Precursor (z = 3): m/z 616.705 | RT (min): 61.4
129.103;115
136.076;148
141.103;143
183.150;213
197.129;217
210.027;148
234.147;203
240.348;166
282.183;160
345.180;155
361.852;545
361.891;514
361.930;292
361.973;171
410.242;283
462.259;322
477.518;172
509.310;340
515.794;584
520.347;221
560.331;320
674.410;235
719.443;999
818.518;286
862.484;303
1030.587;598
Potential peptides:
- VPIPIAQVPASTLVVESK [very likely]
Molecular formula: C85H146N20O25 | Monoisotopic mass: 1847.0768 Da | Share of listed intensity explained: 64% | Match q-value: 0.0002 | Order not fixed by the main ion series: V1-P2, I3-I5, A6-Q7, P9-A10, S11-T12, L13-V14, V15-E16, S17-K18
Peaks accounted for:
129.103;115 y1-H2O
136.076;148 none
141.103;143 none
183.150;213 none
197.129;217 b2
210.027;148 none
234.147;203 y2
240.348;166 none
282.183;160 PIA internal
345.180;155 y3-H2O
361.852;545 none
361.891;514 none
361.930;292 none
361.973;171 none
410.242;283 PIAQ internal
462.259;322 y4
477.518;172 none
509.310;340 PIAQV internal
515.794;584 y10++
520.347;221 b5
560.331;320 none
674.410;235 y6
719.443;999 b7
818.518;286 b8
862.484;303 y8
1030.587;598 y10

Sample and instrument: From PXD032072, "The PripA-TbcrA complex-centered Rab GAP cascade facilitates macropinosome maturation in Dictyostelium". The sample is from Dictyostelium discoideum. Digestion was done with trypsin. Acquired on Q Exactive with HCD.